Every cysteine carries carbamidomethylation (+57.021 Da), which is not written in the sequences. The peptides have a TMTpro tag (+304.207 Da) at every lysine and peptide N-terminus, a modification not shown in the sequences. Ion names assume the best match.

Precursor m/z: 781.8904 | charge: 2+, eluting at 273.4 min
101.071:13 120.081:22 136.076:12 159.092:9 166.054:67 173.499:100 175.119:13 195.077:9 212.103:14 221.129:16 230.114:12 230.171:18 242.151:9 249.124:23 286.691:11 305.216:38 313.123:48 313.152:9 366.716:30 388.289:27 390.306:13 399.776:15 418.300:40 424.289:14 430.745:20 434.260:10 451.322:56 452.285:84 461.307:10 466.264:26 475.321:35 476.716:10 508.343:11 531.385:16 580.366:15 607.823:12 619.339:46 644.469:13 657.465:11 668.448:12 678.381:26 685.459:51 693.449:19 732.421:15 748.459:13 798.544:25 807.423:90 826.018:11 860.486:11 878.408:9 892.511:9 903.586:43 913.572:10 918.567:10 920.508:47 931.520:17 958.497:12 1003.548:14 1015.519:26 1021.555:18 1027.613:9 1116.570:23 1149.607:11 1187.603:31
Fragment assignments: y1 166.05 | y2 313.12 | b1 452.29 | b3 678.38 | b4 807.42 | b5 920.51 | b6 1021.56 | b7 1149.61 | y2-CH4SO 249.12 | b6-H2O 1003.55 | a1 424.29 | a5 892.51 | imm(Q) 101.07 | imm(F) 120.08 | cleaved tag 305.22
Leading candidate: FPEELTQTFM(+15.99) (confidence 99%)
PTMs: oxidation on M10; Elemental formula: C65[13C]7H108N12[15N]2O22S; Calculated monoisotopic mass: 1561.7659 Da; Precursor error: +0.2 ppm; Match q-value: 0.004; From protein: Elongation factor 1-gamma (Eef1g, Q9D8N0); Taxon: Mus musculus; Measured neutral mass: 1561.766 Da; Order not fixed by the main ion series: P2-E3

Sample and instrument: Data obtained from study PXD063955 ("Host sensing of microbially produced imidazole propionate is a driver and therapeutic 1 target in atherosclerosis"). The specimen is from Mus musculus. Enzyme used for proteolysis: trypsin. The mass spectrometer used was Orbitrap Fusion, with HCD as the fragmentation method.